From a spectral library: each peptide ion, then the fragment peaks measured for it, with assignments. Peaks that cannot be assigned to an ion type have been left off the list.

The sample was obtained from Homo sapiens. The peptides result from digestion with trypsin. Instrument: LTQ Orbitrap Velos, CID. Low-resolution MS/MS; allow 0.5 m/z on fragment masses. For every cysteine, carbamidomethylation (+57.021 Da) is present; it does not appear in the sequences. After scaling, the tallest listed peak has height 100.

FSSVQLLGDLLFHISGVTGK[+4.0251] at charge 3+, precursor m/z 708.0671
588.46	13	y(11) 2+
601.17	11	y(17) 3+
644.31	11	b(6)-H2O
662.27	40	b(6)
663.27	17	b(6) isotope
665.33	17	y(7)
674.53	100	y(13) 2+
730.73	40	y(14) 2+
787.61	70	y(15) 2+
851.28	41	y(16) 2+
901.06	21	y(17) 2+
945.03	46	y(18) 2+
949.43	25	y(9)
950.37	10	y(9) isotope
988.05	21	y(19) 2+
Estimated confidence: almost certain, 99%

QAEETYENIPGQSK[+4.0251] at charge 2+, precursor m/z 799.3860
423.34	5	y(4)
502.28	15	y(5)-H2O
520.24	100	y(5)
521.23	27	y(5) isotope
542.11	6	b(5)-NH3
633.45	10	y(6)
747.26	24	y(7)
748.45	9	y(7) isotope
833.37	7	b(7)-H2O
876.50	20	y(8)
877.48	12	y(8) isotope
947.32	10	b(8)-H2O
1039.45	12	y(9)
1040.43	9	y(9) isotope
1060.38	30	b(9)-H2O
1061.37	55	b(9)-NH3
1062.38	13	b(9)-NH3 isotope
1078.39	22	b(9)
1079.49	6	b(9) isotope
1140.56	14	y(10)
1141.59	5	y(10) isotope
1269.59	6	y(11)
1270.66	5	y(11) isotope
1398.57	7	y(12)
Estimated confidence: almost certain, 99%

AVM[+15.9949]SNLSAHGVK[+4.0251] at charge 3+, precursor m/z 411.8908
143.12	10	a(2)
171.08	6	b(2)
307.27	3	y(3)
444.27	4	y(4)
458.63	23	y(9) 2+
515.29	7	y(5)
532.12	100	y(10) 2+
602.34	8	y(6)
603.27	4	y(6) isotope
Estimated confidence: almost certain, 99%

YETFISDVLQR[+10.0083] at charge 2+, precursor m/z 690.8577
265.09	7	a(2)
293.13	9	b(2)
313.23	4	y(2)
376.13	9	b(3)-H2O
394.22	7	b(3)
426.34	9	y(3)
523.11	11	b(4)-H2O
525.28	18	y(4)
541.15	5	b(4)
600.36	5	y(10)-H2O 2+
609.39	5	y(10) 2+
636.29	13	b(5)-H2O
640.32	22	y(5)
641.38	7	y(5) isotope
654.25	12	b(5)
723.25	4	b(6)-H2O
727.38	100	y(6)
728.36	29	y(6) isotope
840.45	52	y(7)
841.54	15	y(7) isotope
987.46	21	y(8)
988.55	10	y(8) isotope
1088.51	32	y(9)
1089.46	13	y(9) isotope
Estimated confidence: almost certain, 99%

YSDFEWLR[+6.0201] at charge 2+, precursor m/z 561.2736
223.11	18	a(2)
251.15	16	b(2)
294.43	11	y(2)
348.15	17	b(3)-H2O
366.16	13	b(3)
480.26	58	y(3)
481.28	13	y(3) isotope
609.27	69	y(4)
610.26	19	y(4) isotope
642.12	9	b(5)
756.35	52	y(5)
757.38	13	y(5) isotope
871.35	100	y(6)
872.32	38	y(6) isotope
940.25	6	y(7)-H2O
958.33	38	y(7)
959.31	12	y(7) isotope
Estimated confidence: almost certain, 99%